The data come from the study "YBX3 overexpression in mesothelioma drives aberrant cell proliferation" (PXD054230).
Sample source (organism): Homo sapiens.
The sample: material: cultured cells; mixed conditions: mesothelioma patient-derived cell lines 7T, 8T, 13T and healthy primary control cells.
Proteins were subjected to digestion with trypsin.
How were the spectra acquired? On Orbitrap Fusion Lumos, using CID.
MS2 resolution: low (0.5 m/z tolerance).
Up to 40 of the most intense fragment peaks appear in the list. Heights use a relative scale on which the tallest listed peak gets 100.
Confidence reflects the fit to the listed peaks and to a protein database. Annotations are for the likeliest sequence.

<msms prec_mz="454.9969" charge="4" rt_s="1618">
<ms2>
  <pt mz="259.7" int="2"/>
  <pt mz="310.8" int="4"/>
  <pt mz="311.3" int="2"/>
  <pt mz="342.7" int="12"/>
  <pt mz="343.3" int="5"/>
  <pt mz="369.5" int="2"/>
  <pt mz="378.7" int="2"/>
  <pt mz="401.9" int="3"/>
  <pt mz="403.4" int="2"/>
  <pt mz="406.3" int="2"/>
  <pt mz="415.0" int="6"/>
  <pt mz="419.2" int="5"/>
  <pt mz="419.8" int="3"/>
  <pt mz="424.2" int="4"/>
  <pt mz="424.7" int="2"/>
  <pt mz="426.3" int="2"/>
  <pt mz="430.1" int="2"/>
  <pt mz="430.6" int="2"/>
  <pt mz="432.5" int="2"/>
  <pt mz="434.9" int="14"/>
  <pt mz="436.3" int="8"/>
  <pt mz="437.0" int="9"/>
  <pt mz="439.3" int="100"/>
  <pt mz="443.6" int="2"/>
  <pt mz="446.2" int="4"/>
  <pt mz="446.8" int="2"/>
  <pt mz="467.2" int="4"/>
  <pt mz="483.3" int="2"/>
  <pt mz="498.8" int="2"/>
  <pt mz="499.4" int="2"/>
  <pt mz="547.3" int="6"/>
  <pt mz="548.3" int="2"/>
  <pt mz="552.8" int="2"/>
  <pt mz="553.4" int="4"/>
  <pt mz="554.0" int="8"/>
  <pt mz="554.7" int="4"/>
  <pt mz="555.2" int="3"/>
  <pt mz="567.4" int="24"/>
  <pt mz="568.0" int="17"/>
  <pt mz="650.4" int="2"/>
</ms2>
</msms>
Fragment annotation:
m/z 439.3: y7 2+
m/z 567.4: b9 2+
m/z 434.9: b6 2+
m/z 342.7: y5 2+
m/z 547.3: y4
m/z 419.2: y3
m/z 548.3: y4 isotope
m/z 498.8: b8 2+
ID: (+304.21)-GRPGPVAGHHQM(+15.99)PR [near certain, 98%]
Molecular formula: C71[13C]7H126N26[15N]2O20S
Monoisotopic mass: 1815.9599 Da
Matched intensity: 59%
Bond coverage: 6 of 13
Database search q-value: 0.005
Protein: Protein transport protein Sec31A (SEC31A, O94979)
Taxon: Homo sapiens
Neutral mass: 1815.958 Da
Residues the ladder does not order: G1-V6, M12-R14